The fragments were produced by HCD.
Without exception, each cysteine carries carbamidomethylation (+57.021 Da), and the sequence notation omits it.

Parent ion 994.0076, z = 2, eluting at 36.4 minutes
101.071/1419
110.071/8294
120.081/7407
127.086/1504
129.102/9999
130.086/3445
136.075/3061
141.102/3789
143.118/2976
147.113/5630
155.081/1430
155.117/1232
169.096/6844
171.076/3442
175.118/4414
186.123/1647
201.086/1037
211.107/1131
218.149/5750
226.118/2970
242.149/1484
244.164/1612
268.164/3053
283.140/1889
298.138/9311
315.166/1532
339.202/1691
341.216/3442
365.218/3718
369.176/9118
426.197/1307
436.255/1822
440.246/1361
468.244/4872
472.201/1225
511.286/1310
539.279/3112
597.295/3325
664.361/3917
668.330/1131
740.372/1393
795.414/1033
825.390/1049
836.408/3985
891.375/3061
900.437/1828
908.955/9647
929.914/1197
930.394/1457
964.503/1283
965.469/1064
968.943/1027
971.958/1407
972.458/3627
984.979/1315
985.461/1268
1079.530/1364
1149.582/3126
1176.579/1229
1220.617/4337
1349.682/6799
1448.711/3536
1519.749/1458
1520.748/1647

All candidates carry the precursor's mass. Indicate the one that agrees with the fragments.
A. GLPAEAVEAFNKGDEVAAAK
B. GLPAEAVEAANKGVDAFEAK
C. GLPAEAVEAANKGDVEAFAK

C - GLPAEAVEAANKGDVEAFAK.

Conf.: 99%
Assignments: y1-H2O = 129.102 | y18^2+ = 908.955 | internal PAE = 298.138 | internal PAEA = 369.176 | imm F = 120.081 | internal PA = 169.096 | y13 = 1349.682 | y2 = 218.149 | y1 = 147.113 | b5 = 468.244 | y12 = 1220.617 | y8 = 836.408 | y6 = 664.361 | internal PA-CO = 141.102 | y3 = 365.218 | y14 = 1448.711 | y1-NH3 = 130.086 | y11 = 1149.582 | b6 = 539.279 | b3 = 268.164 | a2 = 143.118 | y18-NH3^2+ = 900.437 | y4 = 436.255 | b4 = 339.202 | internal KG = 186.123 | y15 13C = 1520.748 | y15 = 1519.749 | a5 = 440.246 | a6 = 511.286 | y9 = 964.503 | internal AE = 201.086